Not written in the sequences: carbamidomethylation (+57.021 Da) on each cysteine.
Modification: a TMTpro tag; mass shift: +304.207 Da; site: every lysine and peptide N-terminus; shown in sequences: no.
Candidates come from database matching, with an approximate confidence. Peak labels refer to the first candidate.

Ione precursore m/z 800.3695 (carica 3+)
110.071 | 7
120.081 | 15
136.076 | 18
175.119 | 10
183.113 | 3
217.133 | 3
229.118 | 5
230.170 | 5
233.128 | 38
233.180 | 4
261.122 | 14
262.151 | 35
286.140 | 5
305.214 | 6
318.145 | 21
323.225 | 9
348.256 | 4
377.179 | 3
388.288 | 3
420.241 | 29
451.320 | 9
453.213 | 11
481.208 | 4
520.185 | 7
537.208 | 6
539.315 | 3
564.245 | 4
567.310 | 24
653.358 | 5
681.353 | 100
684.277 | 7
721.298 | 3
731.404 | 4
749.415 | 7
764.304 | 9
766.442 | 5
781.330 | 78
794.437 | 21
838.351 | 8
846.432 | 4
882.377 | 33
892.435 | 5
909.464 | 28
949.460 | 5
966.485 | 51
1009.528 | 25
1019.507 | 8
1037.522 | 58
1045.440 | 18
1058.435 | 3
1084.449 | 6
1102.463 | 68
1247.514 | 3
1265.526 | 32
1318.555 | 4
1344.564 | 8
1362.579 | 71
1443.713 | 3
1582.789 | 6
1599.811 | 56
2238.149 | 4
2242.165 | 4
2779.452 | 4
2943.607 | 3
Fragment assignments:
mz,ion
120.081,immonium F
136.076,immonium Y
175.119,y1
229.118,int LD
233.128,int PY-CO
261.122,int PY
262.151,y2
286.140,int LDG
305.214,tag ion
318.145,int PYG
377.179,y3
420.241,b1
481.208,int PYGY
520.185,y4-NH3
537.208,y4
539.315,a2
567.310,b2
653.358,a3
681.353,b3
684.277,y5
764.304,y6-NH3
766.442,a4
781.330,y6
794.437,b4
882.377,y7
892.435,b5-NH3
909.464,b5
949.460,b6-NH3
966.485,b6
1009.528,a7
1019.507,b7-H2O
1037.522,b7
1045.440,y8
1084.449,y9-H2O
1102.463,y9
1247.514,y10-H2O
1265.526,y10
1344.564,y11-H2O
1362.579,y11
Best match: DFNLDGAPYGYTPFCDSR
P(correct): 99%
Mods: only the fixed ones
Chemical formula: C101[13C]7H152N24[15N]2O34S
Monoisotopic mass: 2398.0861 Da
Precursor error: +0.3 ppm
Matched intensity: 84%
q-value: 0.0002
Precursor neutral mass: 2398.087 Da

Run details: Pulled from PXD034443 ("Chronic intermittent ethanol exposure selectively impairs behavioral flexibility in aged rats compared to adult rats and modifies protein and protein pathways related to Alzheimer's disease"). The sample was sourced from Rattus norvegicus. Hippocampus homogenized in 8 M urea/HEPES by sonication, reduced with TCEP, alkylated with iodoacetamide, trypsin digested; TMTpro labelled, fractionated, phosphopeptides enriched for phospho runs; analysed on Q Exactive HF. Sample details: material: hippocampus; time: aged (70 weeks old at start); tmt mix: ethanol gavage and water gavage rats; fraction: 22. The digest was prepared with trypsin. Recorded on Q Exactive HF.